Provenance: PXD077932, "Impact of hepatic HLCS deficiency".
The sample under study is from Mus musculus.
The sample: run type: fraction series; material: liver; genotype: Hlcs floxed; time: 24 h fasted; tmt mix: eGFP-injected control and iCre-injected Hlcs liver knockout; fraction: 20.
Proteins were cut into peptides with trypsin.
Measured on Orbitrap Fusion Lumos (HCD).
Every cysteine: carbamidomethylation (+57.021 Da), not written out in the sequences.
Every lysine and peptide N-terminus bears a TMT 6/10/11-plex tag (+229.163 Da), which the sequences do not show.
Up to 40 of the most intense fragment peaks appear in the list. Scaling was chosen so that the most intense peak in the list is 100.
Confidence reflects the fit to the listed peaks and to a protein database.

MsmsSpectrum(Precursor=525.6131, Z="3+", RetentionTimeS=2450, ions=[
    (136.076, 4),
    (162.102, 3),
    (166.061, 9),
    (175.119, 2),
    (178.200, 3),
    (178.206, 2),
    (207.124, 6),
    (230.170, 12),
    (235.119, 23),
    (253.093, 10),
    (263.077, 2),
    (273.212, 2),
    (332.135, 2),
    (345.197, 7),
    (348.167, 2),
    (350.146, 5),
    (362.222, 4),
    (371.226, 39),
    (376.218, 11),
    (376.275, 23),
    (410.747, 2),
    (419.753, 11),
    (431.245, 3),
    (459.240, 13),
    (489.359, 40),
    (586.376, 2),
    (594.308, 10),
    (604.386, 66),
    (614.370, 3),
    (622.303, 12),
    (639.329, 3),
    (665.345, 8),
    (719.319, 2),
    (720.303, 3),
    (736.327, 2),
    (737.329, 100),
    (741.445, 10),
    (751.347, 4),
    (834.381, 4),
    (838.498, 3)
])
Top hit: DNYDPHDLK
Estimated probability: 99%
Runners-up: none found
Formula: C64[13C]8H109N15[15N]2O22 | Precursor error: +2.1 ppm | From protein: Apolipoprotein B-100 (Apob, E9Q414) | Location: 2186-2194 | Order not fixed by the main ion series: none
Explained peaks: 376.275 is y1; 489.359 is y2; 604.386 is y3; 741.445 is y4; 371.226 is y4++; 838.498 is y5; 419.753 is y5++; 345.197 is b1; 459.240 is b2; 622.303 is b3; 737.329 is b4; 834.381 is b5; 586.376 is y3-H2O; 362.222 is y4-H2O++; 410.747 is y5-H2O++; 719.319 is b4-H2O; 720.303 is b4-NH3; 431.245 is a2; 594.308 is a3; 207.124 is internal PH-CO; 235.119 is internal PH; 253.093 is internal HD; 350.146 is internal DPH; 136.076 is Y immonium; 230.170 is tag ion